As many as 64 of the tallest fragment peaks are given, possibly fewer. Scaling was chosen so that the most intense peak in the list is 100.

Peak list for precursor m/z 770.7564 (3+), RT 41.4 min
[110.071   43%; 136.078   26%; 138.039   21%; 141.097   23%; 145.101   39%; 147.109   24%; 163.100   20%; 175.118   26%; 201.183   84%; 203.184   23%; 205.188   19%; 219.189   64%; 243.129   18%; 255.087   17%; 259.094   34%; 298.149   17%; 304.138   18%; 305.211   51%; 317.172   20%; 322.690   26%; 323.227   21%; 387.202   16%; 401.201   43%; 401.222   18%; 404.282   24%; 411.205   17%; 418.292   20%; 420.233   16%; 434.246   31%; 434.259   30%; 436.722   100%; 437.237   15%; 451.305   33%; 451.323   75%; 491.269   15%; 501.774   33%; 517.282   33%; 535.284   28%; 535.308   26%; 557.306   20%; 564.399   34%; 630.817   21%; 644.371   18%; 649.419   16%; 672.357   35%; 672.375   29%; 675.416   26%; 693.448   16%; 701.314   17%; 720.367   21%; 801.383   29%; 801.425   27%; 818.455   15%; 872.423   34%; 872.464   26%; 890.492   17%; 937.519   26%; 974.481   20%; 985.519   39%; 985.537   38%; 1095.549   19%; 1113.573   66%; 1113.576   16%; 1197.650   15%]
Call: (+304.21)-ETHEALQFLEDELK(+304.21)
Confidence: confident
Alternative assignments: none
Modifications: an iTRAQ 8-plex tag on the N-terminus and an iTRAQ 8-plex tag on K14; Chemical formula: C89[13C]14H164N24[15N]2O33; Theoretical neutral mass: 2309.2365 Da; Precursor error: +4.7 ppm; Intensity explained: 38%; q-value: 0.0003; Protein: glutathione transferase (Ahy_A04g019674, A0A444ZNA3); Position in protein: 128-141; Organism: Arachis hypogaea
Fragment ions:
immonium H 110.071
tag ion 305.211
b4++ 401.201
b1+ 434.259
b5++ 436.722
y1+ 451.323
b2-H2O+ 517.282
b2+ 535.308
b7++ 557.306
y2+ 564.399
b8++ 630.817
a3+ 644.371
b3+ 672.357
y3+ 693.448
b5+ 872.423
y5+ 937.519
b6+ 985.519
b7-H2O+ 1095.549
b7+ 1113.576
y7+ 1197.650

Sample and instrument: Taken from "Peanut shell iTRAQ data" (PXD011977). Origin (species): Arachis hypogaea. Protease: trypsin. MS/MS acquired on TripleTOF 5600.